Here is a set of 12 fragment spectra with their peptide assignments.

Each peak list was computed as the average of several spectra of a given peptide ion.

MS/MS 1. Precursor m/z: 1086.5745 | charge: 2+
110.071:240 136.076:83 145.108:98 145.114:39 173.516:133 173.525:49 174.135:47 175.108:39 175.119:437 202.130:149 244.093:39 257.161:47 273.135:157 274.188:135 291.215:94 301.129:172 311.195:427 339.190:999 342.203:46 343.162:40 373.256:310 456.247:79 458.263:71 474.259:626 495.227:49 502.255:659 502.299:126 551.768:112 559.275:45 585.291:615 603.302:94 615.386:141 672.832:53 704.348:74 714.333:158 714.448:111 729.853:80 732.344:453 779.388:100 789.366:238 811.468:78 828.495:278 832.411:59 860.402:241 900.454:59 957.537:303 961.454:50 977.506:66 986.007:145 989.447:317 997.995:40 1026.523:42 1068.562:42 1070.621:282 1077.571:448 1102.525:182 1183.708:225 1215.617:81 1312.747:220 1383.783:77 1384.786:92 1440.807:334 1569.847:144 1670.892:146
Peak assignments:
y1 +R 175.119
y2 +V 274.188
y3 +V 373.256
y4 +E 502.299
y5 +L 615.386
y6 +V 714.448
y7 +N 828.495
y8 +E 957.537
y9 +I 1070.621
y10 +L 1183.708
y11 +E 1312.747
y12 +A 1383.783
y13 +G 1440.807
y14 +E 1569.847
y17++ +HYT 986.007
b1 +[+144.1021]-G 202.130
b2 +H 339.190
b3 +Y 502.255
b4 +T 603.302
b5 +E 732.344
b6 +G 789.366
b7 +A 860.402
b8 +E 989.447
b9 +L 1102.525
b9++ 551.768
b10 +I 1215.617
b11++ +E 672.832
b12++ +N 729.853
b13++ +V 779.388
b15++ +LE 900.454
y2-NH3 257.161
y7-NH3 811.468
y17-NH3++ 977.506
b4-H2O 585.291
b5-H2O 714.333
a1 174.135
a2 311.195
a3 474.259
a5 704.348
a7 832.411
a8 961.454
precursor-H2O++ 1077.571
internal EN 244.093
internal HY-CO 273.135
internal HY 301.129
internal VLE 342.203
internal ENV 343.162
internal IENV 456.247
Imm-H 110.071
Imm-Y 136.076
intact tag 145.108
y12 M+1 1384.786
Possible peptides:
1) [+144.1021]-GHYTEGAELIENVLEVVR 0.99
Intensity explained: 93%; Order not shown by the fragments: none

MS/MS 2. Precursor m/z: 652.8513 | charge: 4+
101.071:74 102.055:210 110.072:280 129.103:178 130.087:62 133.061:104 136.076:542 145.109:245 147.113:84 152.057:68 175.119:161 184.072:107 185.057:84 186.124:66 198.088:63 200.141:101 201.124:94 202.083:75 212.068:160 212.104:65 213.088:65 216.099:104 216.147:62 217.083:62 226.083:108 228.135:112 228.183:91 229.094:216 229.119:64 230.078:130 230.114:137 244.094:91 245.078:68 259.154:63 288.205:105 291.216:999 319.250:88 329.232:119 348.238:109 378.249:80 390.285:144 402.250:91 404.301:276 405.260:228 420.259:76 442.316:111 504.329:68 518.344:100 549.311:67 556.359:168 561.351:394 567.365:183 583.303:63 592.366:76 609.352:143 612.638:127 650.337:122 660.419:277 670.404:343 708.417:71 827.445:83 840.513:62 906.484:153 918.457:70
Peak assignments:
y1 +K[+144.1021] 291.216
y2 +V 390.285
y3 +N 504.329
y4 +G 561.351
y5 +V 660.419
b1 +[+144.1021]-A 216.147
b2 +L 329.232
b3 +I 442.316
b4 +N 556.359
b5 +N 670.404
b7 +IG 840.513
b15++ 918.457
b15+++ 612.638
b16+++ +I 650.337
internal IN-CO 200.141
internal IN 228.135
internal NN 229.094
Imm-E 102.055
Imm-H 110.072
Imm-Y 136.076
intact tag 145.109
Possible peptides:
1) [+144.1021]-ALINNIGYSHEHNNNIVGNVK[+144.1021] 0.99
Intensity explained: 52%; Order not shown by the fragments: I6-G7, Y8-N15

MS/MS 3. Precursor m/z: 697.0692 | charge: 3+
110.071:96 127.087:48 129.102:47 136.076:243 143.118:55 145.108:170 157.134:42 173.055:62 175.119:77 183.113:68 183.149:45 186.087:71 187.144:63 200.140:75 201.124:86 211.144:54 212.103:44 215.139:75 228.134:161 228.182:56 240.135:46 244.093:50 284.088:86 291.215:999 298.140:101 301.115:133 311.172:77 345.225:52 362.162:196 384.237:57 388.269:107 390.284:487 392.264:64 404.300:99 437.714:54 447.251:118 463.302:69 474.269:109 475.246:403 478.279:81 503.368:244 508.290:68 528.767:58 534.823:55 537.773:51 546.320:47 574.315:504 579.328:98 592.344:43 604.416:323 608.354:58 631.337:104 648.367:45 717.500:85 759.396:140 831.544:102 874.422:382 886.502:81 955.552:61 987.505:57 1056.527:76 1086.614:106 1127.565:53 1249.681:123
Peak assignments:
y1 +K[+144.1021] 291.215
y2 +V 390.284
y3 +L 503.368
y4 +T 604.416
y5 +L 717.500
y6 +N 831.544
b2 +[+144.1021]-GC[+57.0215] 362.162
b3 +I 475.246
b4 +V 574.315
b5 +G 631.337
b6 +Q 759.396
b7 +D 874.422
b8 +L 987.505
b9-H2O 1056.527
b10-H2O 1127.565
a3 447.251
a4 546.320
internal LS-H2O 183.113
internal GQ 186.087
internal LT-CO 187.144
internal LN-CO 200.140
internal LS 201.124
internal LT 215.139
internal LN 228.134
internal QD 244.093
internal GQD 301.115
intact tag 145.108
Possible peptides:
1) [+144.1021]-GC[+57.0215]IVGQDLSALNLTLVK[+144.1021] 0.99
Intensity explained: 66%; Order not shown by the fragments: G1-C2, S9-L11

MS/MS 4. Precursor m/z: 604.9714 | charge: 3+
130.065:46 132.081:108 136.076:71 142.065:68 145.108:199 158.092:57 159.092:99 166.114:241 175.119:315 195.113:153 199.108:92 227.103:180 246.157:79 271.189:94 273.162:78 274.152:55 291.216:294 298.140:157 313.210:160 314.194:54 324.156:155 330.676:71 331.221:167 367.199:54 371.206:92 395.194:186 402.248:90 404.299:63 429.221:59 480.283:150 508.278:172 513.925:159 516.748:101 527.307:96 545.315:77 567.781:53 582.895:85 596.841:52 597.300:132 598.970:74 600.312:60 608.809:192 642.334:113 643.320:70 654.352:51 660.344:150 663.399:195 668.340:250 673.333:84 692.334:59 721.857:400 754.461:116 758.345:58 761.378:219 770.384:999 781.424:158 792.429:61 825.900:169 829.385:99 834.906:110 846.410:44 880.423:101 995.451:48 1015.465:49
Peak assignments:
y1 +R 175.119
y2 +R 331.221
y2++ 166.114
y4 +VD 545.315
y4++ 273.162
y5 +D 660.344
y5++ 330.676
y7 +AD 846.410
y8++ +W 516.748
y10++ +AI 608.809
y11++ +E 673.333
y12++ +P 721.857
y13++ +P 770.384
y13+++ 513.925
b1 +[+144.1021]-E 274.152
b2 +P 371.206
b4 +PE 597.300
b5 +A 668.340
b6 +I 781.424
y1-NH3 158.092
y2-H2O 313.210
y2-NH3 314.194
y3-NH3 429.221
y4-H2O 527.307
y5-H2O 642.334
y5-NH3 643.320
y6-NH3 758.345
y7-NH3 829.385
y8-NH3 1015.465
y13-H2O++ 761.378
a1 246.157
precursor-H2O+++ 598.970
internal PP 195.113
internal PE-CO 199.108
internal PE 227.103
internal PEA 298.140
internal PPE 324.156
internal PPEA 395.194
internal PPEAI 508.278
Imm-W 159.092
intact tag 145.108
Possible peptides:
1) [+144.1021]-EPPEAIWADDVDRR 0.99
Intensity explained: 74%; Order not shown by the fragments: A8-D9, V11-D12

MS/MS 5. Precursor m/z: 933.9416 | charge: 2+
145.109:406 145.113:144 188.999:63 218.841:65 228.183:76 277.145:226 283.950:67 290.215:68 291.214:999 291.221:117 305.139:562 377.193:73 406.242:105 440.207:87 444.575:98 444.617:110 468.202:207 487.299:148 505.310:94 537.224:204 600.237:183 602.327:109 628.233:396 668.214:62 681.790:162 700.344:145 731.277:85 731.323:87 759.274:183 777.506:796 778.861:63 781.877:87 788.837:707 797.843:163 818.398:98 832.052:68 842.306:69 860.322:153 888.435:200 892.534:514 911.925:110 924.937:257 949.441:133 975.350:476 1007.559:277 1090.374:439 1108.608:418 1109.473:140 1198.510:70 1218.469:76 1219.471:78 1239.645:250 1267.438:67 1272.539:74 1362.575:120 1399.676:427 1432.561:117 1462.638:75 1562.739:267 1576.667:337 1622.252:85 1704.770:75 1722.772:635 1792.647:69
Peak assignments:
y1 +K[+144.1021] 291.214
y2 +D 406.242
y3 +V 505.310
y4 +K[+144.1021] 777.506
y5 +D 892.534
y6 +D 1007.559
y7 +T 1108.608
y8 +M 1239.645
y9 +C[+57.0215] 1399.676
y9++ 700.344
y10 +Y 1562.739
y10++ 781.877
b1 +[+144.1021]-C[+57.0215] 305.139
b2 +Y 468.202
b3 +C[+57.0215] 628.233
b4 +M 759.274
b5 +T 860.322
b6 +D 975.350
b7 +D 1090.374
b8 +K[+144.1021] 1362.575
b8++ 681.790
b9++ +V 731.323
b10 +D 1576.667
b10++ 788.837
y3-H2O 487.299
b5-H2O 842.306
a1 277.145
a2 440.207
a3 600.237
a4 731.277
precursor-H2O++ 924.937
internal DDK[+144.1021]V 602.327
intact tag 145.109
Possible peptides:
1) [+144.1021]-C[+57.0215]YC[+57.0215]MTDDK[+144.1021]VDK[+144.1021] 0.99
Intensity explained: 73%; Order not shown by the fragments: none

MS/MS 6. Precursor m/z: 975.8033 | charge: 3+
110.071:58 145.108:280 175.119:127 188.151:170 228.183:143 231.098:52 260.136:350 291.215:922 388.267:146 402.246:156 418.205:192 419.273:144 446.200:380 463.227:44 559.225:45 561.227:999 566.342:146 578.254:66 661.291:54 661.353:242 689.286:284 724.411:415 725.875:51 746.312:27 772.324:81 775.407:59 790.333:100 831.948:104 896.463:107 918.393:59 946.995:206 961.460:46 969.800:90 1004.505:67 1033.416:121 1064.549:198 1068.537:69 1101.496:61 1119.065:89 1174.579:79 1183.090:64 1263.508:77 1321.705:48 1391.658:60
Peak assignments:
y1 +K[+144.1021] 291.215
y2 +Q 419.273
y3 +F 566.342
y5 +GT 724.411
y7 +GD 896.463
y9 +PA 1064.549
y11 +TR 1321.705
y11++ 661.353
y12++ +E 725.875
y13++ +V 775.407
y14++ +L 831.948
y16++ +TE 946.995
y17++ +D 1004.505
y18++ +Q 1068.537
y19++ +T 1119.065
y20++ +Q 1183.090
b1 +[+144.1021]-D 260.136
b3 +GE 446.200
b4 +D 561.227
b5 +Q 689.286
b6 +T 790.333
b7 +Q 918.393
b8 +D 1033.416
b10 +TE 1263.508
b19++ 1101.496
y2-NH3 402.246
y20-NH3++ 1174.579
b6-H2O 772.324
a3 418.205
a5 661.291
precursor-H2O+++ 969.800
internal TE 231.098
intact tag 145.108
Possible peptides:
1) [+144.1021]-DGEDQTQDTELVETRPAGDGTFQK[+144.1021] 0.99
Intensity explained: 87%; Order not shown by the fragments: G2-E3, T9-E10, T14-R15, P16-A17, G18-D19, G20-T21

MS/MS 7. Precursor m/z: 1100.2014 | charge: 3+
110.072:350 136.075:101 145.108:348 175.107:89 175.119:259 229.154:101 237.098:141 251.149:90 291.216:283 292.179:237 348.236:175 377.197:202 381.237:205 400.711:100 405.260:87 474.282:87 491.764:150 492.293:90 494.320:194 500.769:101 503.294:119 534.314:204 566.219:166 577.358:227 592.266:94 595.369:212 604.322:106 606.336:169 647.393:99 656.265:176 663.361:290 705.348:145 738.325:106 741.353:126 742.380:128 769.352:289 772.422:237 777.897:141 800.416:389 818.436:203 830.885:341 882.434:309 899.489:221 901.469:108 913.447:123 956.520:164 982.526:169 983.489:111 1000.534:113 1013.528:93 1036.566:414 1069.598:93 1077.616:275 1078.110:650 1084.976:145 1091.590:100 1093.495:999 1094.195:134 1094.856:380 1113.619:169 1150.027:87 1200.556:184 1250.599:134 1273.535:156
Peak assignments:
y1 +R 175.119
y3 +AM 377.197
y6 +TME 738.325
y10 1273.535
y12++ +K[+144.1021]D 830.885
y17++ 1093.495
y18++ +I 1150.027
y19++ +T 1200.556
b1 +[+144.1021]-F 292.179
b2 +L 405.260
b3 +S 492.293
b4 +N 606.336
b5 +G 663.361
b6 +H 800.416
b6++ 400.711
b7 +V 899.489
b8 +T 1000.534
b8++ 500.769
b9 +I 1113.619
b16++ 1013.528
y17-NH3++ 1084.976
b3-H2O 474.282
b8-H2O 982.526
b8-H2O++ 491.764
a6 772.422
precursor-H2O+++ 1094.195
Imm-H 110.072
intact tag 145.108
Possible peptides:
1) [+144.1021]-FLSNGHVTIPGQQDK[+144.1021]DMFQETMEAMR 0.99
Intensity explained: 47%; Order not shown by the fragments: P10-D14, K15-D16, M17-E20, T21-E23, A24-M25

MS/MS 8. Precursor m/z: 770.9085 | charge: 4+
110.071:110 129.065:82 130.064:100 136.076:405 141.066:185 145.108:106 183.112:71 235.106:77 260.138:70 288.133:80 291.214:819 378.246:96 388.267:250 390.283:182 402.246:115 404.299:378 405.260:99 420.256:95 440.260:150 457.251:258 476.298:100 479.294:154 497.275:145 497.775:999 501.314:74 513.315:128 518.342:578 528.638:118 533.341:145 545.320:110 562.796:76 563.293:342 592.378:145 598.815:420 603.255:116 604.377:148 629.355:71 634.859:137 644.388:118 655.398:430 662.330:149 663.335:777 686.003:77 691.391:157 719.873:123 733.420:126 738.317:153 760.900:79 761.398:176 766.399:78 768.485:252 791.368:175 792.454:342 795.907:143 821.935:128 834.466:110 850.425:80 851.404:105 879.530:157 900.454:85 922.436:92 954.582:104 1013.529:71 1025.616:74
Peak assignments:
y1 +K[+144.1021] 291.214
y2 +L 404.299
y3 +N 518.342
y4 +H 655.398
y5 +L 768.485
y7 +SV 954.582
y8 +A 1025.616
y8++ 513.315
y10++ +NE 634.859
y11++ +L 691.391
y13++ +TC[+57.0215] 821.935
b5 879.530
b5++ 440.260
b6++ +D 497.775
b7++ +M 563.293
b8++ +A 598.815
b9++ +E 663.335
b10++ +L 719.873
b12++ +TC[+57.0215] 850.425
y3-NH3 501.314
b11-H2O++ 761.398
precursor-H2O++++ 766.399
Imm-H 110.071
intact tag 145.108
Possible peptides:
1) [+144.1021]-FSK[+144.1021]VEDMAELTC[+57.0215]LNEASVLHNLK[+144.1021] 0.99
Intensity explained: 56%; Order not shown by the fragments: F1-E5, T11-C12, N14-E15, S17-V18

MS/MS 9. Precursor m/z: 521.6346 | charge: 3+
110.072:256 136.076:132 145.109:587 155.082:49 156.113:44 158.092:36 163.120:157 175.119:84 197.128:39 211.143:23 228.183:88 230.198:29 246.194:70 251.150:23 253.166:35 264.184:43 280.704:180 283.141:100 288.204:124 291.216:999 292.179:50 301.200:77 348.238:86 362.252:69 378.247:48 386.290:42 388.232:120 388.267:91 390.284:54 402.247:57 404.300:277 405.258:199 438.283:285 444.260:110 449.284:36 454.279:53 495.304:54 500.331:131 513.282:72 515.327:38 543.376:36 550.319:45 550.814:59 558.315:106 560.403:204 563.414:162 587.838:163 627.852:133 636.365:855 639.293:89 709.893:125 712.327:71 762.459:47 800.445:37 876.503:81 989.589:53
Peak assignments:
y1 +K[+144.1021] 291.216
y3 +LR 560.403
y3++ 280.704
y5 +SD 762.459
y6 +N 876.503
y7 +L 989.589
y9++ +GQ 587.838
y10++ +P 636.365
b1 +[+144.1021]-F 292.179
y3-NH3 543.376
y8-H2O++ 550.319
y8-NH3++ 550.814
a1 264.184
internal PG 155.082
internal PGQ 283.141
intact tag 145.109
Possible peptides:
1) [+144.1021]-FPGQLNSDLRK[+144.1021] 0.99
Intensity explained: 49%; From protein: Tubulin beta chain (PF10_0084, Q7KQL5); Order not shown by the fragments: G3-Q4, S7-D8, L9-R10

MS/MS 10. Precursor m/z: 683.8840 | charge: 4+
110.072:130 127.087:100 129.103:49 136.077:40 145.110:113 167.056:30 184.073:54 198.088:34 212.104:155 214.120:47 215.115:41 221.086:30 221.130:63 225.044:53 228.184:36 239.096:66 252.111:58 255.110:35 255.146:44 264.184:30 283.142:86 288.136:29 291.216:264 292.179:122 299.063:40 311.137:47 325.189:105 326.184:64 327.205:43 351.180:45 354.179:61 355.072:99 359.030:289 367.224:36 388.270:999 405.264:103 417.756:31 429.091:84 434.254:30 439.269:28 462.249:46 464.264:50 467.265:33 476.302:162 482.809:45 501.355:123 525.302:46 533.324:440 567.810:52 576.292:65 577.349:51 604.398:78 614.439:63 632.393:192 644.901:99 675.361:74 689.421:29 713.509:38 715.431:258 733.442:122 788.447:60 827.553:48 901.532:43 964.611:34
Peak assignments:
y1 +K[+144.1021] 291.216
y2 +P 388.270
y3 +L 501.355
y4 +L 614.439
y5 +V 713.509
y6 +N 827.553
y7 +H 964.611
y7++ 482.809
y10++ +PNI 644.901
b1 +[+144.1021]-F 292.179
b2 +L 405.264
b3 +A 476.302
b4 +G 533.324
b5 +V 632.393
b6 +T 733.442
b6-H2O 715.431
a1 264.184
a5 604.398
internal PN 212.104
internal NV 214.120
internal HN 252.111
internal LPN 325.189
internal NVL 327.205
internal HNV 351.180
internal PNIH 462.249
internal IHNV 464.264
internal PNIHN 576.292
internal PNIHNV 675.361
Imm-H 110.072
intact tag 145.110
Possible peptides:
1) [+144.1021]-FLAGVTFAS[+79.9663]GGVLPNIHNVLLPK[+144.1021] 0.98
Intensity explained: 68%; Order not shown by the fragments: F7-L13, P14-I16

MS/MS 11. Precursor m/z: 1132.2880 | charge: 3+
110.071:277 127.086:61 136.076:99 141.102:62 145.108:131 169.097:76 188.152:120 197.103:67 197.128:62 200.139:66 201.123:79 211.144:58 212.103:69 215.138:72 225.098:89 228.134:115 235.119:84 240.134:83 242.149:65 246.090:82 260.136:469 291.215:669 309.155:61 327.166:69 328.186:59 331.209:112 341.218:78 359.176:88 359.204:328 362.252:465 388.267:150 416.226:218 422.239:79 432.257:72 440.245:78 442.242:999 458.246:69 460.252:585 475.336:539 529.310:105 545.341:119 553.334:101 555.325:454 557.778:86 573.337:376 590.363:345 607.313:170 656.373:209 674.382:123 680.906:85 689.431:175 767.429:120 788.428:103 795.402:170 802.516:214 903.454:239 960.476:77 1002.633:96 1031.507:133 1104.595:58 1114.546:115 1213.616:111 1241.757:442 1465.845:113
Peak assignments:
y1 +K[+144.1021] 291.215
y2 +A 362.252
y3 +I 475.336
y4 +D 590.363
y5 +V 689.431
y6 +L 802.516
y8 +SI 1002.633
y11 +PAA 1241.757
y13 +SH 1465.845
b1 +[+144.1021]-D 260.136
b2 +V 359.204
b3 +T 460.252
b4 +I 573.337
b5 +T 674.382
b6 +N 788.428
b7 +D 903.454
b8 +G 960.476
b9 +A 1031.507
y12-H2O++ 680.906
b3-H2O 442.242
b4-H2O 555.325
b5-H2O 656.373
b10-H2O 1114.546
b11-H2O 1213.616
a2 331.209
a3 432.257
a4 545.341
internal PA-CO 141.102
internal PA 169.097
internal SH-CO 197.103
internal TI-H2O 197.128
internal NL-CO 200.139
internal VT 201.123
internal TI 215.138
internal SH 225.098
internal NL 228.134
internal HP 235.119
internal PAA 240.134
internal MN 246.090
internal PAAS 327.166
internal LVD 328.186
internal NLL 341.218
internal MNL 359.176
internal PAASI 440.245
internal VMNL 458.246
internal PAASIL 553.334
Imm-H 110.071
intact tag 145.108
Possible peptides:
1) [+144.1021]-DVTITNDGATVMNLLNISHPAASILVDIAK[+144.1021] 0.99
Intensity explained: 85%; From protein: T-complex protein 1 subunit eta (MAL3P3.6, O77323); Order not shown by the fragments: T10-I17, S18-H19, P20-A22, S23-I24

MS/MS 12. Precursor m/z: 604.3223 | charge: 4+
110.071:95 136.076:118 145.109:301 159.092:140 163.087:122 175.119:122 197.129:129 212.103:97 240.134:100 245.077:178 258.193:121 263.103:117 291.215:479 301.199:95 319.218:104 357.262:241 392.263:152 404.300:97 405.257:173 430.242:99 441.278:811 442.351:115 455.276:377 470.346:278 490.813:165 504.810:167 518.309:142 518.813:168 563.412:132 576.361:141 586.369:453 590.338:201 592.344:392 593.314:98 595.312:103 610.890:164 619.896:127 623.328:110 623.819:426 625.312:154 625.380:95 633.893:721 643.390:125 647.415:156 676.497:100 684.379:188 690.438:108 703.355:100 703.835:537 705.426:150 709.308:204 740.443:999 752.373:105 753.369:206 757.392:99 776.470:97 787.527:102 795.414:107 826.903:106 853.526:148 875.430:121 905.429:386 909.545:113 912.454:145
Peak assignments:
y1 +R 175.119
y10++ 595.312
y11++ +G 623.819
y12++ +C[+57.0215] 703.835
y13++ +V 753.369
y14++ +F 826.903
y15++ +P 875.430
b5 909.545
b5++ 455.276
b6++ +V 504.810
y6-NH3 684.379
b3-H2O 647.415
intact tag 145.109
Possible peptides:
1) [+144.1021]-FK[+144.1021]TPFVC[+57.0215]GC[+57.0215]TNLGEALRR 0.90
Intensity explained: 22%; From protein: Pyridoxal 5'-phosphate synthase subunit Pdx1 (pdx1, C6KT50); Order not shown by the fragments: F1-T3, C9-R17

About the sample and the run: The sample was taken from Plasmodium falciparum. The technique used to fragment the peptides was HCD.